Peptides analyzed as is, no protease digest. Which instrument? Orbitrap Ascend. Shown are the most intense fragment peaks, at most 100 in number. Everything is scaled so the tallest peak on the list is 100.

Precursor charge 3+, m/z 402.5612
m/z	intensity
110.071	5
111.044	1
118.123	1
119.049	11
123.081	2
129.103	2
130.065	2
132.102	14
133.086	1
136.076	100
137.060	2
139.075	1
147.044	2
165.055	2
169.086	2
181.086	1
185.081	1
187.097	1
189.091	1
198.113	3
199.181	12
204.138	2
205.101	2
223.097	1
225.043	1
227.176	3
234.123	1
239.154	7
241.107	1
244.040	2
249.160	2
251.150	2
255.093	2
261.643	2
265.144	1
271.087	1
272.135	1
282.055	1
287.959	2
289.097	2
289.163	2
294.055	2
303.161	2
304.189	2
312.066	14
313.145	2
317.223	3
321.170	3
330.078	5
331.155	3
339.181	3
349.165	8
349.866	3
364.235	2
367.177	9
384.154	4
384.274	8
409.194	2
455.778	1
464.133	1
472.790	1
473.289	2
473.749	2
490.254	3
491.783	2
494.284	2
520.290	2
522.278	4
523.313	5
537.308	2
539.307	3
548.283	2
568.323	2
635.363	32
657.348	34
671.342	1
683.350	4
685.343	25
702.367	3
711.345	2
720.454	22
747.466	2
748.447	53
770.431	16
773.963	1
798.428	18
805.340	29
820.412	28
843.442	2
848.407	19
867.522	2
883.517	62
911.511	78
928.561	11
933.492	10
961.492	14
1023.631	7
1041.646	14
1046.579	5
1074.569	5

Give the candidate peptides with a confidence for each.
ILHDRLYYL (fairly high)

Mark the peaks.
110.071 = H immonium | 132.102 = y1 | 136.076 = Y immonium | 199.181 = a2 | 227.176 = b2 | 364.235 = b3 | 409.194 = int HDR | 490.254 = y7 2+ | 522.278 = int LHDR | 548.283 = int DRLY | 635.363 = b5 | 720.454 = a6 | 748.447 = b6 | 883.517 = a7 | 911.511 = b7 | 961.492 = y7-H2O | 1046.579 = a8 | 1074.569 = b8

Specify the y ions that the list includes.
y1 and y7.

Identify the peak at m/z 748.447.
m/z 748.447: b6, the first 6 residues (ILHDRL), charge 1+.

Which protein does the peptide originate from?
Prenylcysteine oxidase 1 (PCYOX1, Q9UHG3), residues 449 to 457.

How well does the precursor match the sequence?
Error +1.1 ppm vs. calculated m/z 402.5608.